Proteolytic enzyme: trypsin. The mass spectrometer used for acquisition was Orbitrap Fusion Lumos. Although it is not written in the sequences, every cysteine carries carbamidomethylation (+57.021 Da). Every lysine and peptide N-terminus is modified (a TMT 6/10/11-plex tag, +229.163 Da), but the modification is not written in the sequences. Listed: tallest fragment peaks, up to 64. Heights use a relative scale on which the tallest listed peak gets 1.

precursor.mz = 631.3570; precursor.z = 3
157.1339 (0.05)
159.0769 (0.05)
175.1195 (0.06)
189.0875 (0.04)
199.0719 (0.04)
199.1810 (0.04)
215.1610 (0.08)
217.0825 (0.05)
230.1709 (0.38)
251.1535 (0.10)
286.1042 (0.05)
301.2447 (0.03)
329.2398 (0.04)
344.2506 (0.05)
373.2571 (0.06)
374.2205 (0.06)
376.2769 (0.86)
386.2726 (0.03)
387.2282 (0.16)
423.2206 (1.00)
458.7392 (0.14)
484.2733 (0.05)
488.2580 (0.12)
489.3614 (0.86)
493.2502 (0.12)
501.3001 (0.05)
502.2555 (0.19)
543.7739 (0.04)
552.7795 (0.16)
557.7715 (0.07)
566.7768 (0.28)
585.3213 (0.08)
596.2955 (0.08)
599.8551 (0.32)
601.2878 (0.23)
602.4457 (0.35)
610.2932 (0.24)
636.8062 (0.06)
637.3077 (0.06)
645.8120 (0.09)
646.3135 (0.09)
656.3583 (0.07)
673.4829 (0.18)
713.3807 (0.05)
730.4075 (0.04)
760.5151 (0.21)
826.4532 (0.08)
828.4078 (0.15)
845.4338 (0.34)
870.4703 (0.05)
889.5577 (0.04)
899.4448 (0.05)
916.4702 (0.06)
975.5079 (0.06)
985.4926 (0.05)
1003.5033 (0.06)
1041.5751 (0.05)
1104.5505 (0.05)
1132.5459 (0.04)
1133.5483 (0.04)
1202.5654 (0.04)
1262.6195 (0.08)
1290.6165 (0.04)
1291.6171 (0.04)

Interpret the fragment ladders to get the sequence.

The precursor m/z of 631.3570 at charge 3+ translates to a neutral mass of 1891.049 Da.

Reading the y ions from the C-terminus, with water plus a proton (19.018) as the start:
y1 376.2769: +357.2591 = K(+229.16)
y2 489.3614: +113.0845 = L/I
y3 602.4457: +113.0843 = L/I
y4 673.4829: +71.0372 = A
y5 760.5151: +87.0322 = S
y6 889.5577: +129.0426 = E
Interval from the last y ion to the full peptide (MH+): 1002.50 = an unread stretch

b ladder as read from the N-terminus, with a proton (1.007) as the base:
b1 386.2726: +385.2653 = R with the terminal +229.16
b2 501.3001: +115.0275 = D
b 730.4075: +229.1074 = a gap that may be Q + T (this step gives no order)
b 845.4338: +115.0263 = D
b 916.4702: +71.0364 = A
b 1003.5033: +87.0331 = S
b 1132.5459: +129.0426 = E
b 1290.6165: +158.0706 = a gap that may be A + S, or G + T (this step gives no order)
Gap from the last b ion to MH+ - H2O: 583.43 = an unread stretch

Putting the steps together: RD<gap 229.1074>DASESALLK. This is not a full sequence. L is written for L/I.

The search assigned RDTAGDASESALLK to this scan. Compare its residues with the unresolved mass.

TAG weighs 229.106, for the gap of 229.1074.
Whole peptide: calculated 1891.042 Da, measured 1891.049.

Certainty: almost certain, 99%
Fragment annotation:
159.0769  internal AS
189.0875  internal DT-CO
199.0719  internal DT-H2O
217.0825  internal DT
230.1709  cleaved tag
251.1535  b2^2+
376.2769  y1
386.2726  b1
423.2206  b6^2+
458.7392  b7^2+
484.2733  b2-NH3
489.3614  y2
493.2502  b8-H2O^2+
501.3001  b2
502.2555  b8^2+
557.7715  b9-H2O^2+
566.7768  b9^2+
585.3213  b3-NH3
601.2878  b10-H2O^2+
602.4457  y3
610.2932  b10^2+
636.8062  b11-H2O^2+
637.3077  b11-H2O^2+ M+1
645.8120  b11^2+
646.3135  b11^2+ M+1
656.3583  b4-NH3
673.4829  y4
713.3807  b5-NH3
730.4075  b5
760.5151  y5
828.4078  b6-NH3
845.4338  b6
889.5577  y6
899.4448  b7-NH3
916.4702  b7
975.5079  a8
985.4926  b8-H2O
1003.5033  b8
1104.5505  a9
1132.5459  b9
1133.5483  b9 M+1
1262.6195  a11
1290.6165  b11
1291.6171  b11 M+1